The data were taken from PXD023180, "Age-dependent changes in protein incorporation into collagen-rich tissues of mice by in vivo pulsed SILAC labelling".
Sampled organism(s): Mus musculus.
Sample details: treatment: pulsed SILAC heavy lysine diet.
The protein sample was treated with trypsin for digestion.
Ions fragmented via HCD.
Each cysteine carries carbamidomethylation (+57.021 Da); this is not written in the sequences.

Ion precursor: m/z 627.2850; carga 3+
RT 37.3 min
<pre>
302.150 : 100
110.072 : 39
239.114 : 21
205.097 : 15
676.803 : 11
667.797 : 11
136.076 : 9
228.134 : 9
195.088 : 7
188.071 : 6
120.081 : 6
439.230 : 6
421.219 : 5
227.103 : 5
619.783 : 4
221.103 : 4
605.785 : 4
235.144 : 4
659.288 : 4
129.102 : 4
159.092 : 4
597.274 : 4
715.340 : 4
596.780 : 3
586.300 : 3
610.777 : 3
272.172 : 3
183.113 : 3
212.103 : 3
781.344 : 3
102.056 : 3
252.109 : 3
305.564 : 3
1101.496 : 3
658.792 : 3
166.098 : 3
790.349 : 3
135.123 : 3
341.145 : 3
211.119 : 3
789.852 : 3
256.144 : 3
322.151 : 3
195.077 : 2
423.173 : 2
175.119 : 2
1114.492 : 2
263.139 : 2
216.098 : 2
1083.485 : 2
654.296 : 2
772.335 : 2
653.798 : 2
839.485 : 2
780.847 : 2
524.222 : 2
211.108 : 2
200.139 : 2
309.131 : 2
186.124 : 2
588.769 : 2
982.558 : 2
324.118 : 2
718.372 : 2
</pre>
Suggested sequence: HTTVFENTNGHNPEPW (almost certain, 99%)
Modifications: none
Chemical formula: C83H114N24O27
Calculated monoisotopic mass: 1878.8285 Da
Backbone bonds with an ion: 9 of 15
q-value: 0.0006
Protein: Melanotransferrin (Meltf, Q9R0R1)
Taxon: Mus musculus
Peptide ends: one end was not made by the enzyme
Order not fixed by the main ion series: H1-T2, T3-V4, N7-G10, P13-E14
Interpreted peaks:
102.056  E immonium
110.072  H immonium
120.081  F immonium
159.092  W immonium
195.088  internal-GH
205.097  y1+
211.119  a2+
212.103  internal-NP
216.098  internal-NT
221.103  b2-H2O+
227.103  internal-PE
239.114  b2+
252.109  internal-HN
302.150  y2+
309.131  internal-NGH
322.151  b3-H2O+
341.145  internal-NPE
421.219  b4-H2O+
423.173  internal-NGHN
439.230  b4+
586.300  b5+
610.777  b11-H2O++
619.783  b11++
667.797  b12-H2O++
676.803  b12++
715.340  b6+
780.847  b14-H2O++
781.344  b14-NH3++
789.852  b14++
790.349  b14++ iso1
1083.485  b10-H2O+
1101.496  b10+